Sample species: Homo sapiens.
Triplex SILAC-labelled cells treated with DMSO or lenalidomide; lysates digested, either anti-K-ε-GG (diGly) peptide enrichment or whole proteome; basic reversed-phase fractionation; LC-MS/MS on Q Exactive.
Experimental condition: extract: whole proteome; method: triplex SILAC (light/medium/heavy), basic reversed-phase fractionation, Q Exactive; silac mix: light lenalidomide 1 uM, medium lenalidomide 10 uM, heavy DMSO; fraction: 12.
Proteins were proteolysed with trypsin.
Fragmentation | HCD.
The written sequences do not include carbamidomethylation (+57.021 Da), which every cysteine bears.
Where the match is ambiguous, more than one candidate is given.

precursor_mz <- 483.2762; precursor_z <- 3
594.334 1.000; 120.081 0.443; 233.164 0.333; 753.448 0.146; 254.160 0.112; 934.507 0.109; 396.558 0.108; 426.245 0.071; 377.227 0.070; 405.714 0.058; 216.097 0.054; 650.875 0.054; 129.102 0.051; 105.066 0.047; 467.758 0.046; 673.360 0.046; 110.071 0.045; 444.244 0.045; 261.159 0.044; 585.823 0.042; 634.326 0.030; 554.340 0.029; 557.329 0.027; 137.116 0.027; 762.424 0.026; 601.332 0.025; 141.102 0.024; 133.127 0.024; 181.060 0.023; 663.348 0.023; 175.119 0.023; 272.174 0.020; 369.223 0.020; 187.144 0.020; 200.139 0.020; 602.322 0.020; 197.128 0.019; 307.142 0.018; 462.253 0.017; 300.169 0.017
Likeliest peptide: FLPRPPGEKGPPR
Posterior probability: 99%
Mods: none; Monoisotopic mass: 1446.8096 Da; Mass error: -1.9 ppm; Bonds covered: 8 of 12; Protein's organism: Homo sapiens; Neutral mass: 1446.807 Da; Stretches of unproven order: P3-R4, P5-E8
Marked peaks: 120.081 [imm. F], 175.119 [y1], 233.164 [a2], 254.160 [y2-H2O], 261.159 [b2], 272.174 [y2], 369.223 [y3], 396.558 [y11+++], 426.245 [y4], 467.758 [y9++], 554.340 [y5], 585.823 [y11-NH3++], 594.334 [y11++], 634.326 [int. PRPPGE], 650.875 [y12++], 934.507 [y9]